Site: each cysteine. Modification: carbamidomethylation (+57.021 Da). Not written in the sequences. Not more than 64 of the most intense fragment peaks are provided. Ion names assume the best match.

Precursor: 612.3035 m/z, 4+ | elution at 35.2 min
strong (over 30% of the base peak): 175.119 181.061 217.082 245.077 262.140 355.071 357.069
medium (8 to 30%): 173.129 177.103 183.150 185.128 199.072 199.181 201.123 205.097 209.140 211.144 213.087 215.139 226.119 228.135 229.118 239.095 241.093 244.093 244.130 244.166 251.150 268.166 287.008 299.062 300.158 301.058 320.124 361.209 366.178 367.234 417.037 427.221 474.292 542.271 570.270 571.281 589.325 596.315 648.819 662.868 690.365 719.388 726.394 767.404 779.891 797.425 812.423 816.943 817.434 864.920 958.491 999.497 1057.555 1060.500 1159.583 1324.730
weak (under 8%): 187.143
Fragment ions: {"y2 +DK": 262.140, "y3 +V": 361.209, "y4 +I": 474.292, "y5 +D": 589.325, "y6 +T": 690.365, "y13^2": 767.404, "y14^2 +V": 816.943, "b2 +DE": 245.077, "y2-H2O": 244.130, "a2": 217.082, "internal GFD": 320.124, "internal DIH": 366.178, "internal PLTD": 427.221}
Sequence: DEGFDIHVFDRNTPLTDIVDK - 90%
Formula: C108H164N28O37
Calculated mass: 2445.1812 Da
Error: +1.5 ppm
Intensity explained: 27%
Cleavages seen: 8 of 20
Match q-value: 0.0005
Stretches of unproven order: D1-E2, G3-H7, F9-L15, D20-K21

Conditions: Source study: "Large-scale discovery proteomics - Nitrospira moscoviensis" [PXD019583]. Taxonomy: Nitrospira moscoviensis. Experimental condition: strain: M-1; genome: NZ_CP011801.1; material: cells; medium: NOB mineral salts medium with nitrite; setting: membrane bioreactor, steady state; extract: membrane protein fraction (DDM solubilised). The digesting enzyme was trypsin. The spectra were recorded on Q Exactive.